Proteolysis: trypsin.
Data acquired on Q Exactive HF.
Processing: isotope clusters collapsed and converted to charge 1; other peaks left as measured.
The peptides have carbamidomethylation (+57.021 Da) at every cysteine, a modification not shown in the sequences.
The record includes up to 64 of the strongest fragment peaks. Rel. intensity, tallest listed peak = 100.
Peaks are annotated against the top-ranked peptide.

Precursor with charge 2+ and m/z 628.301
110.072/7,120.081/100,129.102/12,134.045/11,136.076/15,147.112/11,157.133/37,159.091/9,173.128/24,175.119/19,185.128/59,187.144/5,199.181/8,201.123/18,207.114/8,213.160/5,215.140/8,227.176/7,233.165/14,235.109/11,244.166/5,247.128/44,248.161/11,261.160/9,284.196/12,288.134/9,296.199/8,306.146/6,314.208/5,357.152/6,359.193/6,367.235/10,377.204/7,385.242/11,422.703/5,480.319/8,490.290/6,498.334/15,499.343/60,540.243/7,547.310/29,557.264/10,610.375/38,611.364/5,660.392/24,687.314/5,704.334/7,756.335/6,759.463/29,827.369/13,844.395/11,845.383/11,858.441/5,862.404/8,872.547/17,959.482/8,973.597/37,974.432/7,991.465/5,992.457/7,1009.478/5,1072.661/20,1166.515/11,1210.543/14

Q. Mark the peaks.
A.
134.045	y1
247.128	y2
201.123	b2
557.264	b5
704.334	b6
862.404	b8
1009.478	b9
540.243	b5-17
687.314	b6-17
844.395	b8-18
845.383	b8-17
991.465	b9-18
173.128	a2
288.134	internal FAS-18
306.146	internal FAS
357.152	internal NNQ
120.081	Imm-F

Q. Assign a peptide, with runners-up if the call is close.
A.
#1 SLNNQFASFID | 99%